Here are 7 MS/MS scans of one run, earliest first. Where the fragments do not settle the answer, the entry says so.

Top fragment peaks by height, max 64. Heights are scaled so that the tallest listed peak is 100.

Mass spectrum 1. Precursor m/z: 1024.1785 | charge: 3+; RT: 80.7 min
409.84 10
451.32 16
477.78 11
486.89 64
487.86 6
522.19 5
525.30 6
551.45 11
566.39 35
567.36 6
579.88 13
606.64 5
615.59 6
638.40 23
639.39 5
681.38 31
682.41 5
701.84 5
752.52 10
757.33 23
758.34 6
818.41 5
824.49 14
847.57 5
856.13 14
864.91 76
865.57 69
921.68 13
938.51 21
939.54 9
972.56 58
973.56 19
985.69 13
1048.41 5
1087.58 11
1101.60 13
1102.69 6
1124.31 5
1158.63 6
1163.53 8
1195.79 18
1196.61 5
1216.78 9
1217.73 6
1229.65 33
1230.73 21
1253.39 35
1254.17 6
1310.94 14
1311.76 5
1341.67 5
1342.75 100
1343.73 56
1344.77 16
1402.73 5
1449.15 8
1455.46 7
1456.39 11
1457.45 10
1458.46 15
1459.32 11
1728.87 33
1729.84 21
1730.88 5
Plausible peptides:
1. (tmtpro)-GYIWNYGAIPQTWEDPGHN(deam)DK(tmtpro) (confidence 98%)
Elemental formula: C129[13C]14H202N30[15N]4O41
Taxon: Homo sapiens
Measured neutral mass: 3069.514 Da
Interpreted peaks: y1+ 451.32 | y2+ 566.39 | y3+ 681.38 | y4+ 818.41 | y4++ 409.84 | y6+ 972.56 | y6++ 486.89 | y7+ 1087.58 | y9+ 1402.73 | y9++ 701.84 | y10++ 752.52 | y12+ 1728.87 | y12++ 864.91 | y13++ 921.68 | y15++ 985.69 | y17++ 1124.31 | b2+ 525.30 | b3+ 638.40 | b4+ 824.49 | b5+ 938.51 | b6+ 1101.60 | b6++ 551.45 | b7+ 1158.63 | b7++ 579.88 | b8+ 1229.65 | b9+ 1342.75 | b18++ 1195.79 | b19++ 1253.39 | b20++ 1310.94 | y12-H2O++ 856.13 | y8+ or y18++ 1216.78 | y2+ M+1 567.36 | b3+ M+1 639.39 | y3+ M+1 682.41 | b5+ M+1 939.54 | y6+ M+1 973.56 | b6+ M+1 1102.69 | b8+ M+1 1230.73 | b9+ M+1 1343.73 | y12+ M+1 1729.84

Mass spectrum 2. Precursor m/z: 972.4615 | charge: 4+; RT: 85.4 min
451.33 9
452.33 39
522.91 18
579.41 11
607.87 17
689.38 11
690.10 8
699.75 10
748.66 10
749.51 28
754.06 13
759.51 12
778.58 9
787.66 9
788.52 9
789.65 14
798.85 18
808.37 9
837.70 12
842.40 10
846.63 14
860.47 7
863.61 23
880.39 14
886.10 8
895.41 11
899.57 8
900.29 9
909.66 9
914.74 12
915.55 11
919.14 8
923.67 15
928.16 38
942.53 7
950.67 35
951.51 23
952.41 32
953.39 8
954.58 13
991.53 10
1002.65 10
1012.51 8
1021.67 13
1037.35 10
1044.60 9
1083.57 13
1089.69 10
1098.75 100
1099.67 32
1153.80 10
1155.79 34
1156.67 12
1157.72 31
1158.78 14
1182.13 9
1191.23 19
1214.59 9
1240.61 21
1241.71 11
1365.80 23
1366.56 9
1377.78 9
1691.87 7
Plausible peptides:
1. (tmtpro)-FPPLGGGGGIGYEANPGVPPATMSGSMMGSDMR(cit)TER (confidence 35%)
2. anything else (confidence 65%)
Measured neutral mass: 3885.817 Da
Interpreted peaks: y6+ 808.37 | y7+ 895.41 | y8+ 952.41 | y9+ 1083.57 | y21++ 1098.75 | y22++ 1155.79 | y23++ 1191.23 | y26++ 1365.80 | b1+ 452.33 | b4+ 759.51 | b9+ 1044.60 | b10+ 1157.72 | b12+ 1377.78 | b15+ 1691.87 | y21-H2O++ 1089.69 | y27-H2O+++ 942.53 | y10++ or b11++ 607.87 | y17++ or b17++ 923.67 | y19-H2O++ or b19-H2O++ 1012.51 | y19++ or b19++ 1021.67 | y10+ or b11+ 1214.59 | y8+ M+1 953.39 | b10+ M+1 1158.78

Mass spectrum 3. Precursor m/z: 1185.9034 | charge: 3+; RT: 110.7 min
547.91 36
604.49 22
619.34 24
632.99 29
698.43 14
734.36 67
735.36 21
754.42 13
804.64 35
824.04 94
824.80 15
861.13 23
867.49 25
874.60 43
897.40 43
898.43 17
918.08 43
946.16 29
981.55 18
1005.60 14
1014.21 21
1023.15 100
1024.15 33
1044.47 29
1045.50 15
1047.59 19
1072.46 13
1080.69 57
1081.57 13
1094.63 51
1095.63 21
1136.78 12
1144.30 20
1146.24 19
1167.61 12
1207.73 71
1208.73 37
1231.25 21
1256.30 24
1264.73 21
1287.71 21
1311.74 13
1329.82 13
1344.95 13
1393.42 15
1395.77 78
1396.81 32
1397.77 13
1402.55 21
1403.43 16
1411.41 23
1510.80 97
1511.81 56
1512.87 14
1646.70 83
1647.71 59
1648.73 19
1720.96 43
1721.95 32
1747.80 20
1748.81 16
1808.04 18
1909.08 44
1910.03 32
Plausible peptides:
1. (tmtpro)-TAGYGINILGMDPLSTPFDNEFYN(deam)GLC(cam)NR as its M+1 isotope (confidence 85%)
2. (tmtpro)-TAGYGINILGMDPLSTPFDNEFYNGLC(cam)N(deam)R as its M+1 isotope (confidence 5%)
Elemental formula: C151[13C]7H237N37[15N]2O50S2
Taxon: Homo sapiens
Measured neutral mass: 3554.688 Da (M+1 peak)
Interpreted peaks (best match): y5+ 619.34 | y6+ 734.36 | y7+ 897.40 | y8+ 1044.47 | y11+ 1402.55 | y13+ 1646.70 | y13++ 824.04 | y14+ 1747.80 | y14++ 874.60 | y15++ 918.08 | y17++ 1023.15 | y18++ 1080.69 | y19++ 1146.24 | y21++ 1231.25 | y23++ 1344.95 | b5+ 754.42 | b6+ 867.49 | b7+ 981.55 | b8+ 1094.63 | b9+ 1207.73 | b9++ 604.49 | b10+ 1264.73 | b10++ 632.99 | b11+ 1395.77 | b11++ 698.43 | b12+ 1510.80 | b14+ 1720.96 | b14++ 861.13 | b15+ 1808.04 | b16+ 1909.08 | b21++ 1256.30 | b22++ 1329.82 | b23++ 1411.41 | y17-H2O++ 1014.21 | b16-H2O++ 946.16 | y22++ or y10+ 1287.71 | y6+ M+1 735.36 | y7+ M+1 898.43 | y8+ M+1 1045.50 | b8+ M+1 1095.63 | b9+ M+1 1208.73 | b11+ M+1 1396.81 | y11+ M+1 1403.43 | b12+ M+1 1511.81 | y13+ M+1 1647.71 | b14+ M+1 1721.95 | y14+ M+1 1748.81 | b16+ M+1 1910.03

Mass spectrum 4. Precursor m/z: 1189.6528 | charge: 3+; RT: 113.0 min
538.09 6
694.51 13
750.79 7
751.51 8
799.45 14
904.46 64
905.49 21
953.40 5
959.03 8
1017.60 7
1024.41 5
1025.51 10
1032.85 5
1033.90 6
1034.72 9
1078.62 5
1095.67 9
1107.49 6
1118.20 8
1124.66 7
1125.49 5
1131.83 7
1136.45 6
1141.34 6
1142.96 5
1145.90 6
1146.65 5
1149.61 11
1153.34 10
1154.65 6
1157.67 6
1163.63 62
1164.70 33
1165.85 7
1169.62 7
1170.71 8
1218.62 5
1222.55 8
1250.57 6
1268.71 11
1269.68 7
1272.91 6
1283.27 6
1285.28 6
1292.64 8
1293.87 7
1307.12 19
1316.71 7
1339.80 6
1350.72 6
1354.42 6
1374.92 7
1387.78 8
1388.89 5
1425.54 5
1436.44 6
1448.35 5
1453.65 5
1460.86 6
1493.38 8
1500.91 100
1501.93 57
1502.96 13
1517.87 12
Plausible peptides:
1. (tmtpro)-VLDLSGNALEALPPGQGLGPAEPPGLPQLQSLN (confidence 90%)
Elemental formula: C153[13C]7H261N39[15N]2O50
Taxon: Homo sapiens
Measured neutral mass: 3565.937 Da
Interpreted peaks: y7+ 799.45 | y11+ 1163.63 | y12+ 1292.64 | y14+ 1460.86 | y15+ 1517.87 | b10+ 1316.71 | b11+ 1387.78 | b11++ 694.51 | b12+ 1500.91 | b18++ 1025.51 | y11-NH3+ 1146.65 | b9-H2O+ 1169.62 | b9-NH3+ 1170.71 | y11+ M+1 1164.70 | b11+ M+1 1388.89 | b12+ M+1 1501.93

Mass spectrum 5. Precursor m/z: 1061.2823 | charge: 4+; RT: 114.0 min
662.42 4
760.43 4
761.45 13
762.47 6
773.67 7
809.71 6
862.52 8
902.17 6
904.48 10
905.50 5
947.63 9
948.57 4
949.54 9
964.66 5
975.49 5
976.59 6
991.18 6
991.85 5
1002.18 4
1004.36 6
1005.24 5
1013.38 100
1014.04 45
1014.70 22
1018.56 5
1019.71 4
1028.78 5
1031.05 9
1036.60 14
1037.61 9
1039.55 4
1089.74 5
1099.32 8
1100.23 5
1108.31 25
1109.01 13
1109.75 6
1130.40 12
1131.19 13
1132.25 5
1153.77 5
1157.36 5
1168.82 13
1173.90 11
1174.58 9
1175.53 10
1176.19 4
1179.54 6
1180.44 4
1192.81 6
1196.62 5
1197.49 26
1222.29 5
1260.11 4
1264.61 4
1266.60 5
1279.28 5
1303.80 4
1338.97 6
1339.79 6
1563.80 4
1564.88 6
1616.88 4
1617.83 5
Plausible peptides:
1. (tmtpro)-DIEVTSSPDDSIGC(cam)LSFSPPTLPGNFLIAGSWANDVR as its M+3 isotope (confidence 85%)
2. anything else (confidence 15%)
Elemental formula: C181[13C]7H289N45[15N]2O62S
Taxon: Homo sapiens
Measured neutral mass: 4241.100 Da (M+3 peak)
Interpreted peaks: y6+ 760.43 | y8+ 904.48 | y9+ 975.49 | y15+ 1616.88 | y18++ 964.66 | y19++ 1013.38 | y21++ 1130.40 | y22++ 1173.90 | b3+ 662.42 | b4+ 761.45 | b5+ 862.52 | b6+ 949.54 | b7+ 1036.60 | b12+ 1563.80 | b15++ 947.63 | b18++ 1108.31 | b7-H2O+ 1018.56 | b4+ M+1 762.47 | y8+ M+1 905.50 | b7+ M+1 1037.61 | y15+ M+1 1617.83

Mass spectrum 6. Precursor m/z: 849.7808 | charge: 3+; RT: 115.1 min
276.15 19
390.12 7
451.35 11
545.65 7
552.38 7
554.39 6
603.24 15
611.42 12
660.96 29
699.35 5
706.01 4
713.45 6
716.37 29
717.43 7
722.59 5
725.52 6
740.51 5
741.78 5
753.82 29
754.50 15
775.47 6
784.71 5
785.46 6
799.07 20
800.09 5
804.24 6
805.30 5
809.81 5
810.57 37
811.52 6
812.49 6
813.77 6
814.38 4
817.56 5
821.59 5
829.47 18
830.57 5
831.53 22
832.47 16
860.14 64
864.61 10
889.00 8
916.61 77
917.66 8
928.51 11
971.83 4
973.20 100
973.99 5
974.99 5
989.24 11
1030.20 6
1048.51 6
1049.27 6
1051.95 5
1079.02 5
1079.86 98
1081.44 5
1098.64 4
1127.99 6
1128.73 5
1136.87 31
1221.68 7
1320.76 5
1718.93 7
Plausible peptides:
1. (tmtpro)-FALNNPEMVEGLVLINVNPC(cam) (confidence 90%)
Elemental formula: C107[13C]7H184N26[15N]2O33S2
Taxon: Homo sapiens
Measured neutral mass: 2546.321 Da
Interpreted peaks: y2+ 276.15 | y3+ 390.12 | y5+ 603.24 | y6+ 716.37 | y7+ 829.47 | y8+ 928.51 | y10+ 1098.64 | b5+ 864.61 | b8+ 1221.68 | b8++ 611.42 | b9+ 1320.76 | b9++ 660.96 | b10++ 725.52 | b11++ 753.82 | b12++ 810.57 | b13+ 1718.93 | b13++ 860.14 | b14++ 916.61 | b15++ 973.20 | b16++ 1030.20 | b17++ 1079.86 | b18++ 1136.87 | y6-NH3+ 699.35 | y7-NH3+ 812.49 | y6+ M+1 717.43 | y7+ M+1 830.57

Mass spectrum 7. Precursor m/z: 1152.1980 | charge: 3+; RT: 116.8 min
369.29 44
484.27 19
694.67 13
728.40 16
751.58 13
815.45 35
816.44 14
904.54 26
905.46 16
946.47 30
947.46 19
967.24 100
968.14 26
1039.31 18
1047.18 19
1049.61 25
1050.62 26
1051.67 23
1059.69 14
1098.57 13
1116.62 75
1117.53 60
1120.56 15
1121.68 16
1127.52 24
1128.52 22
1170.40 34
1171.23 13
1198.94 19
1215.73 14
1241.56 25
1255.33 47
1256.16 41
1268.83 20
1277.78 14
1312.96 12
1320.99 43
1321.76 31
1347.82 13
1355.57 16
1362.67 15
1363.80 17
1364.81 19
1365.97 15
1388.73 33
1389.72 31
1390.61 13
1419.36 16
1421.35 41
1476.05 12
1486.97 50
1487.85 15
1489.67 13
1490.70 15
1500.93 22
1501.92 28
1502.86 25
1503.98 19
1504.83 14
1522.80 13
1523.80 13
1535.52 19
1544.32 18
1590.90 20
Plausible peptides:
1. (tmtpro)-AFDC(cam)DDVNFTTDNLC(cam)FVGLMSMIDPPR (confidence 99%)
Elemental formula: C143[13C]7H229N35[15N]2O48S4
Taxon: Homo sapiens
Measured neutral mass: 3453.572 Da
Interpreted peaks: y3+ 369.29 | y4+ 484.27 | y6+ 728.40 | y7+ 815.45 | y8+ 946.47 | y9+ 1059.69 | y10+ 1116.62 | y11+ 1215.73 | y12+ 1362.67 | y13+ 1522.80 | b7+ 1127.52 | b8+ 1241.56 | b9+ 1388.73 | b10+ 1489.67 | b14++ 967.24 | b15++ 1047.18 | b16++ 1120.56 | b17++ 1170.40 | b19++ 1255.33 | b20++ 1320.99 | y10-H2O+ or y19-H2O++ 1098.57 | y7+ M+1 816.44 | y8+ M+1 947.46 | y10+ M+1 1117.53 | b9+ M+1 1389.72 | b10+ M+1 1490.70 | y13+ M+1 1523.80

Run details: The specimen is from Homo sapiens. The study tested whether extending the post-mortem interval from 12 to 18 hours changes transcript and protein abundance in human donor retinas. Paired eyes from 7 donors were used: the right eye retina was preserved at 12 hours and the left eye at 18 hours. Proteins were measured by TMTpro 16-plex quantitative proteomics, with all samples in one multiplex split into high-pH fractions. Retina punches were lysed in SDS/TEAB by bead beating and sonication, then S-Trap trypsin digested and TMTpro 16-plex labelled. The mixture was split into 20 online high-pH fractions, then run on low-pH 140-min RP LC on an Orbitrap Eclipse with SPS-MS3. Sample conditions: material: retina (macular punch inferior to fovea); mixed in multiplex: post-mortem interval 12 h and 18 h, 7 donors; fraction: high pH fraction 29% acetonitrile. The sample was digested using trypsin. Acquisition details: instrument Orbitrap Eclipse, fragmentation CID. Fragment m/z values are accurate only to about 0.5.